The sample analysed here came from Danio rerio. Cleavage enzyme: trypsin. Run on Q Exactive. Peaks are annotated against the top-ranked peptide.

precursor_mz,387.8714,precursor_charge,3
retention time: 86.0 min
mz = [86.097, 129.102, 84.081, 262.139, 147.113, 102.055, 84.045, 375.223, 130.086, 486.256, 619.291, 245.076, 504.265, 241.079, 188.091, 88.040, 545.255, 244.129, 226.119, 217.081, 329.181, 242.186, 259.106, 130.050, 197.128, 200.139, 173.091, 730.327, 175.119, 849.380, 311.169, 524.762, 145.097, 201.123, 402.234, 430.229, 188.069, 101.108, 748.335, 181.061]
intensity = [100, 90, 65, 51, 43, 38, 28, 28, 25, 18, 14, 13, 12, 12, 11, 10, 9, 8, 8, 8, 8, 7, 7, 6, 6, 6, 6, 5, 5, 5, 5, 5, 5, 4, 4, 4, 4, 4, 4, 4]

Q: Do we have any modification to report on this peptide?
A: None to report.

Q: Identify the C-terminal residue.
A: K, that is, lysine.

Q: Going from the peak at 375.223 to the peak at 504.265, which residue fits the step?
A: That is a gap of 129.042, so it matches glutamate (E) (residue mass 129.043).

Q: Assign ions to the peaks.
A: [(86.097, "immonium L/I"), (129.102, "y1-H2O"), (84.081, "immonium K-NH3"), (262.139, "y2"), (147.113, "y1"), (102.055, "immonium E"), (84.045, "immonium E-H2O"), (375.223, "y3"), (130.086, "y1-NH3"), (486.256, "y4-H2O"), (619.291, "y5"), (245.076, "int(ED)"), (504.265, "y4"), (88.040, "immonium D"), (244.129, "y2-H2O"), (217.081, "int(ED-CO)"), (242.186, "b2"), (200.139, "int(KA)"), (173.091, "int(AT)"), (730.327, "y6-H2O"), (849.380, "y7"), (524.762, "y9²⁺"), (145.097, "int(AT-CO)"), (430.229, "int(KATE)"), (101.108, "immonium K"), (748.335, "y6")]

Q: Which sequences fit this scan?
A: LKATEDELDK
How sure: 99%

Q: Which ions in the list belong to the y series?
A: y1, y2, y3, y4, y5, y6, y7 and y9.

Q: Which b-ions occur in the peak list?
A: b2.